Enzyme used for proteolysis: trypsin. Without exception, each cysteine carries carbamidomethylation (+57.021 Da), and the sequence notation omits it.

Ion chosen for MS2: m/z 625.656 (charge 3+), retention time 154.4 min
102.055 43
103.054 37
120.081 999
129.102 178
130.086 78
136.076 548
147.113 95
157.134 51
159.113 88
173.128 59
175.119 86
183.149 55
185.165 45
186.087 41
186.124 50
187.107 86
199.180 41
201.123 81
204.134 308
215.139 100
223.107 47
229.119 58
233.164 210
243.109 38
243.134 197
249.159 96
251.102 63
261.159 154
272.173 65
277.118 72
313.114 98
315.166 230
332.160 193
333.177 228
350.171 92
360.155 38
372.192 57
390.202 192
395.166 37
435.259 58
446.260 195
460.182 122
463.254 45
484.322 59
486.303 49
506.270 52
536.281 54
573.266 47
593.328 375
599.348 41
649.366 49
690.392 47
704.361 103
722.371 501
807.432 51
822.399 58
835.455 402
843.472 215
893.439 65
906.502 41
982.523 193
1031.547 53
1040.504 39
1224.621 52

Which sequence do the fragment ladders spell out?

Since the precursor at m/z 625.656 has charge 3+, its neutral mass is 1873.946 Da.

y ions, from the C-terminus, starting at water plus a proton (19.018):
y1 147.113: +128.095 = K
y2 204.134: +57.021 = G
y3 333.177: +129.043 = E
y4 446.260: +113.083 = L/I
y5 593.328: +147.068 = F
y6 722.371: +129.043 = E
y7 835.455: +113.084 = L/I
y8 982.523: +147.068 = F
y? 1224.621: +242.098 = a mass that would fit N + Q
Delta (MH+ - last y): 650.33 = residues left unassigned

The b ions, taken from the N-terminus, build up from a proton (1.007):
b2 187.107: +186.100 = a mass that would fit S + V
b3 350.171: +163.064 = Y
b4 463.254: +113.083 = L/I
b? 822.399: +359.145 = residues left unassigned
b? 893.439: +71.040 = A
b? 1040.504: +147.065 = F

The complement of y 1224.621 lies 188.09 from b 463.254: a mass that would fit S + T
The complement of y 1224.621 lies 171.06 from b 822.399: a mass that would fit G + N

So far the sequence reads {186.100}YL{188.09}{171.06}AFLEFLEGK, with masses in place of the unread parts. Read L as L or I.

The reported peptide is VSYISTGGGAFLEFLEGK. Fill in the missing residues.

186.100 Da is VS, whose residues add up to 186.100.
188.09 Da is ST, whose residues add up to 188.080.
171.06 Da is GGG, whose residues add up to 171.064.
The peptide's calculated mass is 1873.946 Da.

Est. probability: 99%
Interpreted peaks: Imm-E 102.06; Imm-F 120.08; y1-H2O 129.10; y1-NH3 130.09; Imm-Y 136.08; y1 147.11; a2 159.11; IS-CO internal 173.13; GGA internal 186.09; y2-H2O 186.12; b2 187.11; IS internal 201.12; y2 204.13; LE-CO internal 215.14; SY-CO internal 223.11; FL-CO internal 233.16; GGGA internal 243.11; LE internal 243.13; SY internal 251.10; FL internal 261.16; EF internal 277.12; y3-H2O 315.17; b3-H2O 332.16; y3 333.18; b3 350.17; FLE-H2O internal 372.19; FLE internal 390.20; a4 435.26; y4 446.26; b4 463.25; y5 593.33; y6-H2O 704.36; y6 722.37; b9 822.40; y7 835.46; b10 893.44; y8 982.52; b11 1040.50; y12 1224.62